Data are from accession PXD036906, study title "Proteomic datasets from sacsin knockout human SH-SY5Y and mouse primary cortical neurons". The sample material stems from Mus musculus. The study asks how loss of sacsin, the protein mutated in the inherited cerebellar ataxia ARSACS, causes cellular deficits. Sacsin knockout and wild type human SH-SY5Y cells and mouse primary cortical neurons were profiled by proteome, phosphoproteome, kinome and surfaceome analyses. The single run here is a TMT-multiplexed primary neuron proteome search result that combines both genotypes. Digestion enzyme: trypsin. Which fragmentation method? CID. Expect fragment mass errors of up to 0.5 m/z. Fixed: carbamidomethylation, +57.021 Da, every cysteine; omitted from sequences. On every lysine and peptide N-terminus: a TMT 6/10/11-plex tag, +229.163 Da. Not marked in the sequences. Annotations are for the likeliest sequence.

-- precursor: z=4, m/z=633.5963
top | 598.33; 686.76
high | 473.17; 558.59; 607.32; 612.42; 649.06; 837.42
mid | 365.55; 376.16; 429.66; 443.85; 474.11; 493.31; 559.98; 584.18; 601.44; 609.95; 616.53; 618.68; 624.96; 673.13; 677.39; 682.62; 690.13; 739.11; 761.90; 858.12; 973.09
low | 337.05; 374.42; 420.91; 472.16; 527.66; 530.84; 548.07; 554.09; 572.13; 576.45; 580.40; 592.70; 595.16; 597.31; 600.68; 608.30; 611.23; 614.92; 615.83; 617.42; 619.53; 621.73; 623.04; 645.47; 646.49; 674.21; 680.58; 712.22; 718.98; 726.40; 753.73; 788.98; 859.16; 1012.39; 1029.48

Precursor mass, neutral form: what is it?
The value is 2530.356 Da, the product of (m/z − 1.00728) and 4.

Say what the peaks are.
y1 376.16, y8++ 618.68, y9++ 682.62, y12++ 837.42, y12+++ 558.59, b3 559.98, b4 673.13, b6 858.12, b4 13C 674.21, b6 13C 859.16

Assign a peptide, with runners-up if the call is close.
  DTNLGQPVIQQFEQDGRK	0.99